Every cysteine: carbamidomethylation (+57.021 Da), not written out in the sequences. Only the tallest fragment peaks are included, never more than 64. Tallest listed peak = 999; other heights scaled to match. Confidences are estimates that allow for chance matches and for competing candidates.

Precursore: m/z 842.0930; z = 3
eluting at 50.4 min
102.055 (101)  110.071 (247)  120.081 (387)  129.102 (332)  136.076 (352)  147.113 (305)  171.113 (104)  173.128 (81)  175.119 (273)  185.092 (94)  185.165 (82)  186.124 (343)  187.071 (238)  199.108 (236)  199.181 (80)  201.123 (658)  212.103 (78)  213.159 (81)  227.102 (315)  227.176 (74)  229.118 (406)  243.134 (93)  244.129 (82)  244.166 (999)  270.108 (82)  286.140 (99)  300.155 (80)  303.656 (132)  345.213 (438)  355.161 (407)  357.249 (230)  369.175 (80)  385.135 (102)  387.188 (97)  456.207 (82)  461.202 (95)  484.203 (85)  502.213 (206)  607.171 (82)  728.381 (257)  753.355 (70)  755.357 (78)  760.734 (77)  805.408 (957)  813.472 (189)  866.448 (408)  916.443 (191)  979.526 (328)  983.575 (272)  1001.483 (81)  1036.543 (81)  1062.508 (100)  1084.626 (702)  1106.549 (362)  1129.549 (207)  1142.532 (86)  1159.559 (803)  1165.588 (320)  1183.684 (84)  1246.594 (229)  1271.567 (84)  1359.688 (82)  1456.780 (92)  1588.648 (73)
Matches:
1. KYM(+15.99)NSLLIGELSPEQPSFEPTK	near certain
Calculated mass: 2523.2567 Da; Matched intensity: 45%; Backbone bonds with an ion: 11 of 21; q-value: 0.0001; From protein: Acyl-CoA (8-3)-desaturase (FADS1, O60427); Neutral mass: 2523.257 Da; Stretches of unproven order: K1-L6, E14-Q15, P16-E19, P20-T21
Annotation:
  805.408 y7+
  1159.559 y10+
  345.213 y3+
  866.448 b7+
  355.161 internal-PEQ
  229.118 y4-NH3++
  120.081 immonium F
  136.076 immonium Y
  129.102 y1-H2O+
  979.526 b8+
  1165.588 b10+
  147.113 y1+
  1246.594 y11+
  916.443 y8-NH3+
  102.055 immonium E
  1062.508 y9+
  461.202 internal-PSFE
  1142.532 y10-NH3+
  1359.688 y12+
  1036.543 b9+
  300.155 internal-IGE
  753.355 b6+
Likely also present: VEGTDVTGIEEVVIPK, 2+, precursor 842.95. Ions: y2+ 244.166, b3+ 286.140, y3+ 357.249, b4+ 387.188, b5+ 502.213, y7+ 813.472, y9+ 983.575, b10+ 1001.483, y10+ 1084.626, y11+ 1183.684, y14+ 1456.780

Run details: Experimental condition: material: SDS-PAGE gel band of immunoprecipitate; treatment: immunoprecipitation with monoclonal antibody; extract: antibody pull-down, in-gel digest. The digesting enzyme was trypsin. The fragments were produced by HCD.